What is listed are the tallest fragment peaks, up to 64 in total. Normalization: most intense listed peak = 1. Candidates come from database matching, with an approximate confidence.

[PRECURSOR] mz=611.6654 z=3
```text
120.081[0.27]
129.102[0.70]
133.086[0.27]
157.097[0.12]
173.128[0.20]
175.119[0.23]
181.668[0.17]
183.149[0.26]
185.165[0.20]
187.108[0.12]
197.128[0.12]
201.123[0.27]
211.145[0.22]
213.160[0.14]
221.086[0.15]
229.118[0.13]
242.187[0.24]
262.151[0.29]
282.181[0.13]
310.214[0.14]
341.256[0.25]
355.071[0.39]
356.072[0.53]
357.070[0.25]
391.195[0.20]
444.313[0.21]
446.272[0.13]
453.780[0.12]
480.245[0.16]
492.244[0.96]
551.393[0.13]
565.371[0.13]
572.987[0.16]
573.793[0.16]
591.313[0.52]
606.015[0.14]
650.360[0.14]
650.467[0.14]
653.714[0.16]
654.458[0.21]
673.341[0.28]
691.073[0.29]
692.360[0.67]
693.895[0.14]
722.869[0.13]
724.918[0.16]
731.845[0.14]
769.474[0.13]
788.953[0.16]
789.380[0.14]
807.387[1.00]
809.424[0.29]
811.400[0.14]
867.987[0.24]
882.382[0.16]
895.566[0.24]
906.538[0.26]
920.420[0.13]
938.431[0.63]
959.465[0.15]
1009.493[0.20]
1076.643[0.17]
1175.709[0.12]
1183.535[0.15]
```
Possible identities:
1. LKVPLVSSAMDTVTESR: confident, 99%
Elemental formula: C78H137N21O27S | Precursor mass error: +1.6 ppm | Explained intensity: 40% | Bond coverage: 12 of 16 | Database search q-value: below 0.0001 | Source protein: Inosine-5'-monophosphate dehydrogenase (guaB, P9WKI7) | Location: 76-92 | Organism: Mycobacterium tuberculosis | Residues whose order the peaks leave open: L1-K2, P4-L5, S7-A9
Fragment ions:
| m/z | ion |
|---|---|
| 175.119 | y1 |
| 211.145 | b4-NH3++ |
| 242.187 | b2 |
| 262.151 | y2 |
| 310.214 | int. VPL |
| 341.256 | b3 |
| 391.195 | y3 |
| 492.244 | y4 |
| 551.393 | b5 |
| 591.313 | y5 |
| 650.467 | b6 |
| 692.360 | y6 |
| 789.380 | y7-H2O |
| 807.387 | y7 |
| 895.566 | b9 |
| 920.420 | y8-H2O |
| 938.431 | y8 |
| 1183.535 | y11 |

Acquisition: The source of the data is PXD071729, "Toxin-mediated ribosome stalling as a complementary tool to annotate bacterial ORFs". The sample derives from Mycobacterium tuberculosis H37Rv. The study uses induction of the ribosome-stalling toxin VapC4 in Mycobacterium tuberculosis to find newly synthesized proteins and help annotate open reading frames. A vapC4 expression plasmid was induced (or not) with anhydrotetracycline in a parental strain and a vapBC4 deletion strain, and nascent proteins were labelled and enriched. The sample was digested using trypsin. MS instrument: Orbitrap Eclipse.